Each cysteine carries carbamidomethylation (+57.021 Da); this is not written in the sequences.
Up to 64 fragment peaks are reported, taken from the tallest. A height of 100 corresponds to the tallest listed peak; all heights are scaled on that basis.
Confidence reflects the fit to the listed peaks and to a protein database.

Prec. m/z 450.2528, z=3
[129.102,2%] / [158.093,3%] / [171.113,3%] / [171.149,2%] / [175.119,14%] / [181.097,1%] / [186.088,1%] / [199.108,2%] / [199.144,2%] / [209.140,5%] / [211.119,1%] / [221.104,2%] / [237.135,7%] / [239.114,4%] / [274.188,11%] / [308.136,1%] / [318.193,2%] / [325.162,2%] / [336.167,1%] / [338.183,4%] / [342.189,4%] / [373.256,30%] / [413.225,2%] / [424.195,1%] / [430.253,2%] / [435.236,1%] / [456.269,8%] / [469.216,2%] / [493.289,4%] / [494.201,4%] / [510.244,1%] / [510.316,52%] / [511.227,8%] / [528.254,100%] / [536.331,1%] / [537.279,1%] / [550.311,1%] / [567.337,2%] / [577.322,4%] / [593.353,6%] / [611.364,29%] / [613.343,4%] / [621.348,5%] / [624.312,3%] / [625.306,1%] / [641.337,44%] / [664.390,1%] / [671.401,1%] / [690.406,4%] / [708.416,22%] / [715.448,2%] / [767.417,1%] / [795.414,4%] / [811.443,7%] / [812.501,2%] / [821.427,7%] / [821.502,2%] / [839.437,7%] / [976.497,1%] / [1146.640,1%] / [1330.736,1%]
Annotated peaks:
175.119,y1 +R
274.188,y2 +V
373.256,y3 +V
510.316,y4 +H
611.364,y5 +T
708.416,y6 +P
821.502,y7 +L
186.088,b2 +NA
342.189,b3 +R
413.225,b4 +A
528.254,b5 +D
641.337,b6 +L
839.437,b8 +PT
976.497,b9 +H
493.289,y4-NH3
593.353,y5-H2O
690.406,y6-H2O
1146.640,y10-NH3
325.162,b3-NH3
510.244,b5-H2O
511.227,b5-NH3
624.312,b6-NH3
821.427,b8-H2O
158.093,a2
613.343,a6
811.443,a8
171.113,internal PT-CO
171.149,internal VV-CO
181.097,internal PT-H2O
199.108,internal PT
199.144,internal VV
209.140,internal HV-CO
211.119,internal TH-CO
221.104,internal TH-H2O
237.135,internal HV
239.114,internal TH
336.167,internal PTH
338.183,internal THV
435.236,internal PTHV
Peptide call: NARADLPTHVVR (0.99)
Chemical formula: C57H97N21O17
Calculated mass: 1347.7371 Da
Precursor error: -0.4 ppm
Matched intensity: 89%
Taxon: Caenorhabditis elegans
Neutral mass: 1347.737 Da
Cleavage: one end was not made by the enzyme

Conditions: The specimen is from Caenorhabditis elegans. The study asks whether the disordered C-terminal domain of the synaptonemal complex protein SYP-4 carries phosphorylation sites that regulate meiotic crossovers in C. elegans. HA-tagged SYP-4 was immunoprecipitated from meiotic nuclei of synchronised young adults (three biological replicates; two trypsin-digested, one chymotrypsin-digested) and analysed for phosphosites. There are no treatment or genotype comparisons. Recorded for this sample: strain: syp-4::ha(ie29); gfp::cosa-1(meIs8); genotype: HA-tagged SYP-4, GFP-tagged COSA-1; material: meiotic nuclei from germline; time: young adult (48 hours after L1); medium: peptone-enriched nematode growth medium with E. coli OP50; treatment: bait: anti-HA antibody (SYP-4::HA); extract: anti-HA immunoprecipitation, in-gel digestion. Protease used: chymotrypsin.